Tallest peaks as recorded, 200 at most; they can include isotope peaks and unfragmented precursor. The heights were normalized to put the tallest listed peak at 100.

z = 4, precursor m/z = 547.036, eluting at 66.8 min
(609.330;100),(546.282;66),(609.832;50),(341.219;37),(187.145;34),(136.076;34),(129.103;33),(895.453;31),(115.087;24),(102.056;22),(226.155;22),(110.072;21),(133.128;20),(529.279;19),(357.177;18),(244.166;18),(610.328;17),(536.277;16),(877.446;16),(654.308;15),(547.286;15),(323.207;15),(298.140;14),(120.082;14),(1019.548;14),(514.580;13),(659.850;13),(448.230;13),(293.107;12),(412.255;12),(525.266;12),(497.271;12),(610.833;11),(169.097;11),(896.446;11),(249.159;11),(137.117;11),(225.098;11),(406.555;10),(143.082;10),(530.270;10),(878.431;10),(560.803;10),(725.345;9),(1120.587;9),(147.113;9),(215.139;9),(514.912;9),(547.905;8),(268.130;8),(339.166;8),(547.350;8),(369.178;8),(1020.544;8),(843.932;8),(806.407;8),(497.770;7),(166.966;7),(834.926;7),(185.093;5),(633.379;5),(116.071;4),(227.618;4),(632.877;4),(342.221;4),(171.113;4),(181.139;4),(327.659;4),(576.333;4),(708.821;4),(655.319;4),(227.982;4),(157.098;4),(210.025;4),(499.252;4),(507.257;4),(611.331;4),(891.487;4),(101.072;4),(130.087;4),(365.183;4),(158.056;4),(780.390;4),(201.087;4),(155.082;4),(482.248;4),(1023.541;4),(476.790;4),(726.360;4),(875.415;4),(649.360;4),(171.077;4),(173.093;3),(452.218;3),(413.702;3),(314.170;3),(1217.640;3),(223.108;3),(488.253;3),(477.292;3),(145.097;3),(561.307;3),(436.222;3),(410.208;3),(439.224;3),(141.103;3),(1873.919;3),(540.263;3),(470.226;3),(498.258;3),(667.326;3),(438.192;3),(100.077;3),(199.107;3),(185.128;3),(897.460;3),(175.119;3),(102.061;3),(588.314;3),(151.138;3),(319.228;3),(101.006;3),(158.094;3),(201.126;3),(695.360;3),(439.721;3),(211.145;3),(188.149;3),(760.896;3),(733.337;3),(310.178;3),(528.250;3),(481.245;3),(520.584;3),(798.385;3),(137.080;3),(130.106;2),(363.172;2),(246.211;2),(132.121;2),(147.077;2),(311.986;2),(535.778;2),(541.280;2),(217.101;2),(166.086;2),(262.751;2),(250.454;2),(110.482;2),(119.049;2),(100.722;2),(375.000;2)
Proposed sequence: AAPSTAPAEATPPKPGEAEAPPK [99%]
Calculated mass: 2184.1063 Da
Taxon: Homo sapiens
Measured neutral mass: 2184.115 Da
Peak annotations: 147.113: y1, 244.166: y2, 341.219: y3, 171.113: y3(2+), 412.255: y4, 895.453: y9, 448.230: y9(2+), 1023.541: y10, 1120.587: y11, 560.803: y11(2+), 1217.640: y12, 609.330: y12(2+), 406.555: y12(3+), 659.850: y13(2+), 843.932: y17(2+), 143.082: b2, 499.252: b6, 129.103: y1-H2O, 130.087: y1-NH3, 226.155: y2-H2O, 323.207: y3-H2O, 780.390: y8-H2O, 877.446: y9-H2O, 878.431: y9-NH3, 439.224: y9-H2O(2+), 834.926: y17-H2O(2+), 410.208: b5-H2O, 481.245: b6-H2O, 115.087: a2, 298.140: internal-PAE, 357.177: internal-APST, 369.178: internal-APAE, 470.226: internal-PAEAT, 525.266: internal-PSTAPA, 102.056: imm. E, 130.106: y1-H2O iso1, 342.221: y3 iso1, 439.721: y9-H2O(2+) iso1, 561.307: y11(2+) iso1, 609.832: y12(2+) iso1, 610.328: y12(2+) iso2, 610.833: y12(2+) iso3

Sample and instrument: Sample from Homo sapiens. Conditions of this sample: material: cultured cells; method: SILAC triplex (light, medium, heavy), Q Exactive HCD DDA; mixed cell types: embryonic stem cells, embryonic stem cell-derived MSC, bone marrow-derived MSC; extract: nuclear protein fraction; fraction: 3. The proteins were cleaved with trypsin. Acquired with HCD fragmentation.